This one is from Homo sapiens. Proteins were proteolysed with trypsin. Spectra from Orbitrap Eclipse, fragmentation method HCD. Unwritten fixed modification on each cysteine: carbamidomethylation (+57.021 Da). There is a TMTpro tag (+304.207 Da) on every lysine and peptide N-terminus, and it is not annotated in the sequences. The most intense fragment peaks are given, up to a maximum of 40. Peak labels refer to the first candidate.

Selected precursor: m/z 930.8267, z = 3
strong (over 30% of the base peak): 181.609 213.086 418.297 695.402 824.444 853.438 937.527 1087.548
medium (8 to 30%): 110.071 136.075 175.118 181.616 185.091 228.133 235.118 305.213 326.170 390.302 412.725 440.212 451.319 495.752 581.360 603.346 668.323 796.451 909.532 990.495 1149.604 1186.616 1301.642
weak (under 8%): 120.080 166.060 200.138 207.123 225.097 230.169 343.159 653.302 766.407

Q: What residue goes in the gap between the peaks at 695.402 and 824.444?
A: The spacing of 129.042 matches glutamate (E), whose residue mass is 129.043.

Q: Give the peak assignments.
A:
110.071,imm. H
136.075,imm. Y
175.118,y1
185.091,int(PD-CO)
200.138,int(IN-CO)
207.123,int(PH-CO)
213.086,int(PD)
225.097,int(HS)
228.133,int(IN)
235.118,int(PH)
305.213,tag ion
326.170,int(IPD)
343.159,int(DIN)
390.302,a1
418.297,b1
440.212,int(PDIN)
495.752,y8++
581.360,b2
603.346,y5
668.323,int(PDINLD)
695.402,b3
766.407,y6
796.451,a4
824.444,b4
853.438,y7
909.532,a5
937.527,b5
990.495,y8
1087.548,y9
1149.604,b7
1186.616,y10
1301.642,y11

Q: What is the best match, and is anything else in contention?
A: IYNEIPDINLDVPHSYSVLER (prob. 0.99)

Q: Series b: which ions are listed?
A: b1, b2, b3, b4, b5 and b7.

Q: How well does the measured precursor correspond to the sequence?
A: Calc. m/z 930.8260, error +0.8 ppm.

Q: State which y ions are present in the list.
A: y1, y5, y6, y7, y8, y9, y10 and y11.